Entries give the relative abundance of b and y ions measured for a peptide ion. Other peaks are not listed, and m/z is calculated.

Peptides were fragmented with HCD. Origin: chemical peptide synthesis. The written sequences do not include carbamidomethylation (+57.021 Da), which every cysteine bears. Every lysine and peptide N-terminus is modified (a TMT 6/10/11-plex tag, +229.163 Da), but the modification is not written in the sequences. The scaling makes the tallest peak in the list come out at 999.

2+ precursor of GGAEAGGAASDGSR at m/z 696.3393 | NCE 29
1. 175.119 90 y1+
2. 287.192 30 b1+
3. 319.172 999 y3+
4. 344.213 20 b2+
5. 415.250 60 b3+
6. 434.199 20 y4+
7. 544.293 180 b4+
8. 615.330 100 b5+
9. 672.351 100 b6+
10. 720.327 20 y8+
11. 729.373 30 b7+
12. 777.349 70 y9+
13. 800.410 80 b8+
14. 848.386 170 y10+
15. 871.447 90 b9+
16. 958.479 30 b10+
17. 977.428 30 y11+
18. 1073.506 909 b11+
19. 1217.560 70 b13+

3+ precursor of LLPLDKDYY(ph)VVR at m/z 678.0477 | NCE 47
1. 175.119 539 y1+
2. 187.132 20 y3++
3. 274.187 70 y2+
4. 343.254 999 b1+
5. 373.256 60 y3+
6. 456.338 470 b2+
7. 569.884 20 b6++
8. 616.285 30 y4+
9. 626.320 70 y7++
10. 627.397 240 b7++
11. 666.475 30 b4+
12. 708.929 40 b8++
13. 779.349 220 y5+
14. 781.502 90 b5+
15. 788.902 20 y10++
16. 830.444 10 b9++
17. 894.376 30 y6+

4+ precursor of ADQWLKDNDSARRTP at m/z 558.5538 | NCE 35
1. 116.071 60 y1+
2. 217.118 20 y2+
3. 300.682 20 y5++
4. 301.207 30 b1+
5. 344.198 999 y6++
6. 373.219 20 y3+
7. 401.712 20 y7++
8. 416.234 260 b2+
9. 458.733 450 y8++
10. 501.281 20 y11+++
11. 516.247 10 y9++
12. 544.293 230 b3+
13. 563.307 30 y12+++
14. 600.861 60 b6++
15. 605.994 180 y13+++
16. 620.332 20 b12+++
17. 644.336 30 y14+++
18. 658.374 300 b7++
19. 672.366 20 b13+++
20. 694.876 10 y10++
21. 715.396 20 b8++
22. 730.372 100 b4+
23. 772.909 320 b9++
24. 843.456 10 b5+

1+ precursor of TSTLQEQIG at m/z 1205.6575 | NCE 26
1. 331.218 70 b1+
2. 418.250 60 b2+
3. 519.298 140 b3+
4. 632.382 260 b4+
5. 760.440 450 b5+
6. 889.483 599 b6+
7. 1017.541 969 b7+
8. 1130.625 999 b8+

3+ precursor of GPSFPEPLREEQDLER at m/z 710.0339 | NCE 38
1. 175.119 833 y1+
2. 287.192 250 b1+
3. 304.162 55 y2+
4. 417.246 833 y3+
5. 471.276 278 b3+
6. 532.273 55 y4+
7. 537.762 28 y8++
8. 605.843 83 b9++
9. 618.345 833 b4+
10. 642.831 833 y10++
11. 660.331 166 y5+
12. 670.364 28 b10++
13. 715.398 28 b5+
14. 734.885 111 b11++
15. 755.878 139 y12++
16. 789.374 139 y6+
17. 798.915 55 b12++
18. 829.413 28 y13++
19. 844.440 583 b6+
20. 856.428 999 b13++
21. 872.929 28 y14++
22. 912.970 111 b14++
23. 918.416 194 y7+
24. 921.455 194 y15++
25. 977.491 250 b15++
26. 1054.577 28 b8+

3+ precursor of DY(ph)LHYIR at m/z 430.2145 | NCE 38
1. 175.119 490 y1+
2. 288.203 340 y2+
3. 294.666 260 y4++
4. 345.197 909 b1+
5. 419.689 160 b4++
6. 451.266 999 y3+
7. 472.723 40 y6++
8. 501.220 20 b5++
9. 588.227 699 b2+
10. 588.325 350 y4+
11. 701.311 300 b3+
12. 838.370 30 b4+
13. 944.439 30 y6+

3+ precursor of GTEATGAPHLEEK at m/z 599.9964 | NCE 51
1. 287.192 140 b1+
2. 376.276 370 y1+
3. 388.239 250 b2+
4. 442.756 10 y5++
5. 505.318 290 y2+
6. 517.282 999 b3+
7. 588.319 539 b4+
8. 634.361 340 y3+
9. 689.367 350 b5+
10. 746.388 979 b6+
11. 817.425 340 b7+
12. 884.504 30 y5+

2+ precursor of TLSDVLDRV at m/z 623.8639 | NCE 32
1. 118.086 10 y1+
2. 274.187 709 y2+
3. 331.218 150 b1+
4. 389.214 20 y3+
5. 444.302 90 b2+
6. 502.298 120 y4+
7. 531.334 50 b3+
8. 565.324 440 b8++
9. 601.367 759 y5+
10. 646.361 999 b4+
11. 716.394 30 y6+
12. 745.429 300 b5+
13. 803.426 90 y7+
14. 858.513 150 b6+
15. 916.510 100 y8+
16. 973.540 410 b7+

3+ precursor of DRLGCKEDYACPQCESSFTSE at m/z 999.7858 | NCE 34
1. 148.060 270 y1+
2. 235.092 470 y2+
3. 251.153 60 b2++
4. 336.140 130 y3+
5. 345.197 160 b1+
6. 483.209 20 y4+
7. 501.298 50 b2+
8. 594.850 40 b6++
9. 614.382 20 b3+
10. 659.371 100 b7++
11. 671.404 20 b4+
12. 716.885 999 b8++
13. 798.416 120 b9++
14. 833.935 150 b10++
15. 913.950 130 b11++
16. 962.477 20 b12++
17. 1026.506 130 b13++
18. 1106.521 20 b14++
19. 1171.042 80 b15++
20. 1214.558 40 b16++
21. 1258.074 30 b17++
22. 1331.609 10 b18++
23. 1432.762 50 b8+
24. 1666.862 10 b10+

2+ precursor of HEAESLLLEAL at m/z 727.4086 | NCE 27
1. 132.102 40 y1+
2. 203.139 70 y2+
3. 332.182 50 y3+
4. 392.195 80 b5++
5. 445.266 40 y4+
6. 448.737 490 b6++
7. 496.272 20 b2+
8. 505.279 999 b7++
9. 558.350 10 y5+
10. 561.821 410 b8++
11. 567.309 10 b3+
12. 626.343 739 b9++
13. 661.861 190 b10++
14. 696.351 40 b4+
15. 783.383 40 b5+
16. 896.468 240 b6+
17. 1009.552 300 b7+
18. 1122.636 120 b8+
19. 1251.678 30 b9+

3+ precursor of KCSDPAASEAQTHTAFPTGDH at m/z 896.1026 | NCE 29
1. 156.077 176 y1+
2. 475.263 999 b4++
3. 526.226 470 y5+
4. 559.307 59 b6++
5. 594.826 118 b7++
6. 673.294 118 y6+
7. 702.863 118 b9++
8. 738.382 118 b10++
9. 744.331 59 y7+
10. 802.411 118 b11++
11. 845.379 118 y8+
12. 852.935 118 b12++
13. 869.395 176 y17++
14. 921.464 176 b13++
15. 949.518 176 b4+
16. 971.988 118 b14++
17. 982.438 59 y9+
18. 1007.507 235 b15++
19. 1081.041 411 b16++
20. 1266.115 176 b20++

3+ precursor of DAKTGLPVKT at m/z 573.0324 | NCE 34
1. 120.066 10 y1+
2. 337.226 100 y4++
3. 345.197 250 b1+
4. 387.250 100 b3++
5. 416.234 40 b2+
6. 437.774 100 b4++
7. 466.284 500 b5++
8. 477.323 210 y2+
9. 522.826 999 b6++
10. 571.353 90 b7++
11. 576.392 70 y3+
12. 620.887 130 b8++
13. 651.431 40 y8++
14. 673.445 579 y4+
15. 686.950 200 y9++
16. 773.492 30 b3+
17. 786.529 30 y5+
18. 843.550 50 y6+
19. 874.540 10 b4+
20. 931.561 40 b5+
21. 944.598 40 y7+
22. 1044.645 80 b6+
23. 1240.767 20 b8+